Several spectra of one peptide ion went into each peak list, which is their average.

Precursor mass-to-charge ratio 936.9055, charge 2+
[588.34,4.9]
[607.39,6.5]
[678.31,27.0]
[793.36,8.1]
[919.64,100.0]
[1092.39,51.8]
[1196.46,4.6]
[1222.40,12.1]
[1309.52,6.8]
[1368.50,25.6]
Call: LM(+15.99)MLFESVNNNDNC(+57.02)R
Confidence: 50%
Competing matches: LMM(+15.99)LFESVNNNDNC(+57.02)R, 40%
Peak assignments (best match):
[588.34,4.9] = ?
[607.39,6.5] = ?
[678.31,27.0] = y(5)
[793.36,8.1] = ?
[919.64,100.0] = ?
[1092.39,51.8] = y(9)
[1196.46,4.6] = ?
[1222.40,12.1] = ?
[1309.52,6.8] = b(11)
[1368.50,25.6] = y(11)

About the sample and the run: The sample was obtained from Plasmodium falciparum. Ion dissociation was performed by CID. Expect fragment mass errors of up to 0.5 m/z.